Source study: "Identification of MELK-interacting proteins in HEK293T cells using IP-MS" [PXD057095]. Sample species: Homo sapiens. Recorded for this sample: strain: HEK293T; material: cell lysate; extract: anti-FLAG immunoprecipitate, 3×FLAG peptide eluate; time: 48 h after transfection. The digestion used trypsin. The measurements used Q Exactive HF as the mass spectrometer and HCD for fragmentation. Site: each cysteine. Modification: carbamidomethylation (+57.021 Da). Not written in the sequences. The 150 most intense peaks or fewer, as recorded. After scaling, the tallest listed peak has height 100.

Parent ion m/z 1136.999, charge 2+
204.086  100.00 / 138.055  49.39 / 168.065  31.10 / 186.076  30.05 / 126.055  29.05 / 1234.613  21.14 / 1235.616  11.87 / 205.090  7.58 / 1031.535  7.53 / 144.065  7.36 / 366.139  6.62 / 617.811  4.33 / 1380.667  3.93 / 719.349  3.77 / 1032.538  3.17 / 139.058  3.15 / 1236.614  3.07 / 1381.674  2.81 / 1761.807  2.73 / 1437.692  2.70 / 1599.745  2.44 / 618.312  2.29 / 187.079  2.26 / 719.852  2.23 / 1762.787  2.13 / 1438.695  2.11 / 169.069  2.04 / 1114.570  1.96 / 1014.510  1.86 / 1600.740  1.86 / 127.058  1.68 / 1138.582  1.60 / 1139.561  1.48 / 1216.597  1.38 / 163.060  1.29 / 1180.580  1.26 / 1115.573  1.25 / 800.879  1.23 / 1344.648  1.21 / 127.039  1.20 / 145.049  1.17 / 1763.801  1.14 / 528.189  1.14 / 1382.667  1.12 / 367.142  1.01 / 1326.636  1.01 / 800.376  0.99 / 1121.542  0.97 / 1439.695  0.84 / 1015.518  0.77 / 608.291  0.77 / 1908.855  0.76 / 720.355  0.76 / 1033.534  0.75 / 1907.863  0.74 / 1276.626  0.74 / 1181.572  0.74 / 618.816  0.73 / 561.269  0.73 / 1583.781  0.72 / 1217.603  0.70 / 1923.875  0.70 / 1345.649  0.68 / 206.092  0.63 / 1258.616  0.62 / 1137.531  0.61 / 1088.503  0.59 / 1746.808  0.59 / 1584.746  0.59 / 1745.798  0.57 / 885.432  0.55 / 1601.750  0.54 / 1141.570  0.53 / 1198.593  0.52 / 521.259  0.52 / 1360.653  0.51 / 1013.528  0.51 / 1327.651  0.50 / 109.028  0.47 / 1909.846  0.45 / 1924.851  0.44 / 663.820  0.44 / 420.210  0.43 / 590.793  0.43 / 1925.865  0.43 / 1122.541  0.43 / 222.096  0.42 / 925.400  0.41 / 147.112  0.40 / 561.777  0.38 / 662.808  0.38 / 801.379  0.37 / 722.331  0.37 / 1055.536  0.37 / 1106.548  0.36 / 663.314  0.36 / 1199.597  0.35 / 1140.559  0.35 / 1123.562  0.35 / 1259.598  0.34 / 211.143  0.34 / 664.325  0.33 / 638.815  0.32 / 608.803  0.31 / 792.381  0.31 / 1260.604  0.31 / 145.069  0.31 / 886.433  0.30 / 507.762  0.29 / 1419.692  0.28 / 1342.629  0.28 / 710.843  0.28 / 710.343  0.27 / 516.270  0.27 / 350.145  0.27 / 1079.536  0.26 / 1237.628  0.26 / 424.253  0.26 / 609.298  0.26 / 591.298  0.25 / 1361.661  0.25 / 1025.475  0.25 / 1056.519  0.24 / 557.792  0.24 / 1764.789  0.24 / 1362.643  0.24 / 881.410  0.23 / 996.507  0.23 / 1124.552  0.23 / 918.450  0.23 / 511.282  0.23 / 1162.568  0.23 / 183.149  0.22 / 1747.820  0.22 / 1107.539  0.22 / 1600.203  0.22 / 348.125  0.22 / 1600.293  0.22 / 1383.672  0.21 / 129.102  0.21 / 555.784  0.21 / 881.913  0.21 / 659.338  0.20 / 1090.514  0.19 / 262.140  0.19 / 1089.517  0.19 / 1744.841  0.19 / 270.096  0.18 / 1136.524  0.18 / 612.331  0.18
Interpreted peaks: none
Sequences that fit: unassigned